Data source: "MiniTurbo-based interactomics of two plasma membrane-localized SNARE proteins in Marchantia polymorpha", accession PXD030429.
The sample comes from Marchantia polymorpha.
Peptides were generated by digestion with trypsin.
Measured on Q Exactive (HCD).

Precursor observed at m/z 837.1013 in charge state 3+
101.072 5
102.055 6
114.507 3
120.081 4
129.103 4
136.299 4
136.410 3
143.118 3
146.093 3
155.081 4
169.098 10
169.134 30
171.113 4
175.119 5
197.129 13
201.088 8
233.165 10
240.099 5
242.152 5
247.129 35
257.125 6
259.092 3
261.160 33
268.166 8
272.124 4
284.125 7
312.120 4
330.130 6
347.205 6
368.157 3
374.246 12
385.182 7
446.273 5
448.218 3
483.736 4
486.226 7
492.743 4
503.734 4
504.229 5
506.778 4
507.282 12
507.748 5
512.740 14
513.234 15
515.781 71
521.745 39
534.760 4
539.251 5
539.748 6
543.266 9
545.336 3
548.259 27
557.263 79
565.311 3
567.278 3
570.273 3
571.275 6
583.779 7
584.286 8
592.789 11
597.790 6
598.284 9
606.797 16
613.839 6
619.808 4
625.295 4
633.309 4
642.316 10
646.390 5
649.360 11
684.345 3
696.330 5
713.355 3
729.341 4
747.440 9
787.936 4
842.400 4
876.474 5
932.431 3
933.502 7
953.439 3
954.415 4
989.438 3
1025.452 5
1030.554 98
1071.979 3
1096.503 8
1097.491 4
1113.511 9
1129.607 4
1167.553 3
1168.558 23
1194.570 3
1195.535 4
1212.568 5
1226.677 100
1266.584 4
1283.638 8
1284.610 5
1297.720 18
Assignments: 175.119 = y(1)+ +R, 347.205 = y(3)+ +TA, 446.273 = y(4)+ +V, 545.336 = y(5)+ +V, 646.390 = y(6)+ +T, 747.440 = y(7)+ +T, 876.474 = y(8)+ +E, 933.502 = y(9)+ +G, 1030.554 = y(10)+ +P, 515.781 = y(10)++, 1129.607 = y(11)+ +V, 565.311 = y(11)++, 1226.677 = y(12)+ +P, 613.839 = y(12)++, 1297.720 = y(13)+ +A, 649.360 = y(13)++, 257.125 = b(2)+ +QQ, 385.182 = b(3)+ +Q, 642.316 = b(5)+ +KE, 713.355 = b(6)+ +A, 842.400 = b(7)+ +E, 486.226 = b(8)++ +E, 521.745 = b(9)++ +A, 1113.511 = b(10)+ +A, 557.263 = b(10)++, 606.797 = b(11)++ +V, 1283.638 = b(12)+ +A, 506.778 = y(10)-H2O++, 240.099 = b(2)-NH3+, 368.157 = b(3)-NH3+, 625.295 = b(5)-NH3+, 696.330 = b(6)-NH3+, 953.439 = b(8)-H2O+, 954.415 = b(8)-NH3+, 1025.452 = b(9)-NH3+, 512.740 = b(9)-H2O++, 513.234 = b(9)-NH3++, 1096.503 = b(10)-NH3+, 548.259 = b(10)-H2O++, 1194.570 = b(11)-H2O+, 597.790 = b(11)-H2O++, 598.284 = b(11)-NH3++, 1266.584 = b(12)-NH3+, 633.309 = b(12)-H2O++, 101.072 = a(1)+, 143.118 = internal AV-CO, 155.081 = internal PG, 169.098 = internal AP, 169.134 = internal PV-CO, 171.113 = internal AV, 197.129 = internal PV, 201.088 = internal EA, 242.152 = internal AAV, 259.092 = internal EE, 268.166 = internal VAP, 272.124 = internal EAA, 284.125 = internal PGE, 312.120 = internal EAE-H2O, 330.130 = internal EAE, 102.055 = imm. E
Top hit: QQQKEAEEAAVAPVPGETTVVTAR (confident, 99%)
Modified residues: none; Molecular formula: C106H177N31O39; Theoretical neutral mass: 2508.2820 Da; Mass error: +0.0 ppm; Bonds covered: 20 of 23; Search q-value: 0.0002